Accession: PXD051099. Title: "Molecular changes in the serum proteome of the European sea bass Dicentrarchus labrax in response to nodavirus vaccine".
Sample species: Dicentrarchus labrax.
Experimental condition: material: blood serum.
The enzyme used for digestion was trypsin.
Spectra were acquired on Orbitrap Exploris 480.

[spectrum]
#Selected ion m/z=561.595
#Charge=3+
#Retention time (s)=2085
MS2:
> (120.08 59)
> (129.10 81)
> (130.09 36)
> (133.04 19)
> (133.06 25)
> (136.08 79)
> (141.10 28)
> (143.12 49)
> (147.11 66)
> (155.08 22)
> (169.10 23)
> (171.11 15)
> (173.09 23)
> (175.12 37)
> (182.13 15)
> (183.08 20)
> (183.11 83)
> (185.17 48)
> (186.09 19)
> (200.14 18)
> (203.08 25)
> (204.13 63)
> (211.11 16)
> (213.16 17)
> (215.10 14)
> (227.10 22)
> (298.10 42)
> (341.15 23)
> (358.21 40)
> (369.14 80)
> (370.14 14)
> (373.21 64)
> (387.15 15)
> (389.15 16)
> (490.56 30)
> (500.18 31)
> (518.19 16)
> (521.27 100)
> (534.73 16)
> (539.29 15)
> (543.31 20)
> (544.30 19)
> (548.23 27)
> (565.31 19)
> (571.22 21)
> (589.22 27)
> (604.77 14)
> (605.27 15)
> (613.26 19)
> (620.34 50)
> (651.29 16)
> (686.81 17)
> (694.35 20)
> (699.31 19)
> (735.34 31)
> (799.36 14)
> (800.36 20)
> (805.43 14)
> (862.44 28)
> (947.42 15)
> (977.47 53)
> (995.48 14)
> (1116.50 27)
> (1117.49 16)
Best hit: EADAMAVDGGQVYTAGK
Confidence in the match: fairly high, 90%
Theoretical neutral mass: 1681.7618 Da
Explained intensity: 54%
Cleavages seen: 7 of 16
Neutral mass: 1681.763 Da
Fragment ions: 129.10 = y1-H2O | 130.09 = y1-NH3 | 136.08 = Y immonium | 143.12 = int AV-CO | 147.11 = y1 | 171.11 = int AV | 173.09 = a2 | 183.08 = b2-H2O | 186.09 = int GQ | 203.08 = int AM | 204.13 = y2 | 215.10 = int VD | 298.10 = b3-H2O | 358.21 = y4-H2O | 369.14 = b4-H2O | 387.15 = b4 | 389.15 = int ADAM | 500.18 = b5-H2O | 518.19 = b5 | 521.27 = y5-H2O | 539.29 = y5 | 571.22 = b6-H2O | 589.22 = b6 | 620.34 = y6-H2O | 805.43 = y8-H2O | 862.44 = y9-H2O | 977.47 = y10-H2O | 995.48 = y10